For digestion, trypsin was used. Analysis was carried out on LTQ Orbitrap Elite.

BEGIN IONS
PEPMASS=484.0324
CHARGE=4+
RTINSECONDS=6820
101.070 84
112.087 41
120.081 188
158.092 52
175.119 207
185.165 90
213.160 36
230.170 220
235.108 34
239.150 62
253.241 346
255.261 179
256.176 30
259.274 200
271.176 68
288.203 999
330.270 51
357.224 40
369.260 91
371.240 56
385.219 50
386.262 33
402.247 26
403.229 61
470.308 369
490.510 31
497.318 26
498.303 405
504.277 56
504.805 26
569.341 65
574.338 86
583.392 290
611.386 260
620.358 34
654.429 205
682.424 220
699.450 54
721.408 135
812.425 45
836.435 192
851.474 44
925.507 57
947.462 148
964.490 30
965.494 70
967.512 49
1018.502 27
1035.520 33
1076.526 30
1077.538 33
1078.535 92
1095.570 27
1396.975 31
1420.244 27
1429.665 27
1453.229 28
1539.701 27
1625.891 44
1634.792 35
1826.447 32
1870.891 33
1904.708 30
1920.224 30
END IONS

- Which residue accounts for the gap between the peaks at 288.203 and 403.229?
  A difference of 115.026 is observed; it matches aspartate (D), residue mass 115.027.

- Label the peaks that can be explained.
  175.12  y1
288.20  y2
403.23  y3
504.28  y4
504.81  y6^2
213.16  b2
369.26  b3
498.30  b4
611.39  b5
682.42  b6
925.51  b8
158.09  y1-17
271.18  y2-17
385.22  y3-18
185.17  a2
470.31  a4
583.39  a5
654.43  a6
256.18  int(VR)
574.34  int(K[TMT6plex]TD)
620.36  int(DFK[TMT6plex])
721.41  int(DFK[TMT6plex]T)
101.07  Imm-Q
112.09  Imm-R-17
120.08  Imm-F
230.17  tag ion

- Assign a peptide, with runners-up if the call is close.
  LVREIAQDFK[TMT6plex]TDLR
Match probability: 0.99

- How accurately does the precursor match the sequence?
  theoretical_mz=484.0322; error=+0.5 ppm.

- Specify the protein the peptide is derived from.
  Histone H2A (MGAL_10B045880, A0A8B6FF27), residues 245 to 258 (shared; other genes: 5).

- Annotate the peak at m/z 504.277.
  The peak at m/z 504.277 comes from y4, that is, the last 4 residues (TDLR), charge 1+.

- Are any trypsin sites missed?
  2, on the C-terminal side of R3 and K10.